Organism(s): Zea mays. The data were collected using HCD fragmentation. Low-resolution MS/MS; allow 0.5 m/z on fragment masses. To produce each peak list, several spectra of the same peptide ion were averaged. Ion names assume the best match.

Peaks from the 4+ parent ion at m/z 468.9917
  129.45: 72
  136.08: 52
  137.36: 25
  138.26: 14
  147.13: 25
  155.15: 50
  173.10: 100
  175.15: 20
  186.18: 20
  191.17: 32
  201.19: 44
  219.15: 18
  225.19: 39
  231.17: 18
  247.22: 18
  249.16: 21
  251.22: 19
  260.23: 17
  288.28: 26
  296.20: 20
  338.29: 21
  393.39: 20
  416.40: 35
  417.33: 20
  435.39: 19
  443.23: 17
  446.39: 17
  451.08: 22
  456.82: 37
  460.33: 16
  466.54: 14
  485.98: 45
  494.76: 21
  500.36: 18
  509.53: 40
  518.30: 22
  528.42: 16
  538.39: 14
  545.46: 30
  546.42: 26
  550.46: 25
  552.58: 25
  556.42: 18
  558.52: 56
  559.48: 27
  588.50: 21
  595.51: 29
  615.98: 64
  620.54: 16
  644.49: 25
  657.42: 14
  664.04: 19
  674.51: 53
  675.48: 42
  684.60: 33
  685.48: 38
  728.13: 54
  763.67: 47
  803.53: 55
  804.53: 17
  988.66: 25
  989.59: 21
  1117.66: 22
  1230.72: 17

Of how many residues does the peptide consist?
Peptide length = 16 residues.

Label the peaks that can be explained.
{"a2": 173.10, "y10^2": 615.98, "y14^3": 558.52, "y6": 803.53, "y12^2": 728.13, "y5": 674.51, "y13^2": 763.67, "y12^3 or y8-H2O^2": 485.98, "b2": 201.19, "y13^3": 509.53, "y11^3": 456.82, "y3": 416.40, "y11^2": 684.60, "y4": 545.46, "y9-H2O^2": 550.46, "y1": 147.13, "y8": 988.66, "y9": 1117.66, "y8^2": 494.76, "y6 M+1": 804.53, "y10": 1230.72, "b8^2": 443.23, "y4-NH3": 528.42, "y5-NH3": 657.42, "y7^2": 466.54}

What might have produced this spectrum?
AEFASHLEGKEEEIRK (99%)

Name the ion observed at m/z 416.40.
It is y3 at m/z 416.40: the last 3 residues (IRK), charge 1+.

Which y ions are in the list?
y1, y3, y4, y5, y6, y7, y8, y9, y10, y11, y12, y13 and y14.

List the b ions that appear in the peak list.
b2 and b8.

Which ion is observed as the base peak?
m/z 173.10 is labelled a2, which refers to the first 2 residues (AE), charge 1+, minus CO.